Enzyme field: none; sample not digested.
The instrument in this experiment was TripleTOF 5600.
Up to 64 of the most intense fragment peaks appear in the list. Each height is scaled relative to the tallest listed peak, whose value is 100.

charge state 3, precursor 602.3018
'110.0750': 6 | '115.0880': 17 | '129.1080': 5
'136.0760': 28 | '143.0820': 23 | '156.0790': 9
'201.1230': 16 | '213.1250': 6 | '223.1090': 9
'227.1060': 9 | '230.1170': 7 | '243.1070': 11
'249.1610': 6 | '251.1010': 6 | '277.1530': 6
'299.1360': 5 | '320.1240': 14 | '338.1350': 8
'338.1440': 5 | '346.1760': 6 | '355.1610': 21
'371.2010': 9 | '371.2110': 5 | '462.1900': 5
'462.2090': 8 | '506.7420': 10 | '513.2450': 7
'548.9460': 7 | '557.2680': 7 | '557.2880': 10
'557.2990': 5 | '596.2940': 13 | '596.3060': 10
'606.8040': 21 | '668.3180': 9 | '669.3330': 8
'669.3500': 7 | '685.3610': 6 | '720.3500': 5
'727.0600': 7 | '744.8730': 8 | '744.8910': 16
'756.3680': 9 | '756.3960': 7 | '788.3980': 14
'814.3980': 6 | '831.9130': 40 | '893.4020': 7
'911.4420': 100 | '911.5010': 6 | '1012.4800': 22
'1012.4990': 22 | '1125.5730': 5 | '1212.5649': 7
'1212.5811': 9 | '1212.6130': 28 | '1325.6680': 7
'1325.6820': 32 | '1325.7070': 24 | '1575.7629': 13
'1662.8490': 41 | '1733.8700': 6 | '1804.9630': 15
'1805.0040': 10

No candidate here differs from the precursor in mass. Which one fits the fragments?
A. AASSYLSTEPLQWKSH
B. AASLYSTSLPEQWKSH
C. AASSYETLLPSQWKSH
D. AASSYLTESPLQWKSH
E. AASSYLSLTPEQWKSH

Which one? E, AASSYLSLTPEQWKSH. Matched b and y ion counts: 15 for A, 14 for B, 12 for C, 14 for D and 19 for E.

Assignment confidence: confident
Marked peaks:
911.4420 → y7
831.9130 → y14++
1325.6820 → y11
1212.6130 → y10
136.0760 → immonium Y
143.0820 → b2
1012.4800 → y8
606.8040 → y10++
355.1610 → internal-PEQ
115.0880 → a2
201.1230 → internal-LS
320.1240 → internal-SSY-H2O
788.3980 → y13++
1575.7629 → y13
596.2940 → precursor-H2O+++
243.1070 → y2
557.2880 → y4
506.7420 → y8++
756.3680 → internal-PEQWKS
156.0790 → y1
371.2010 → y3
668.3180 → y5-NH3
744.8730 → y12++
338.1350 → internal-SSY
669.3330 → internal-PEQWK
230.1170 → b3
814.3980 → y6
1733.8700 → y15
462.1900 → b5-H2O
299.1360 → b4-H2O
1125.5730 → y9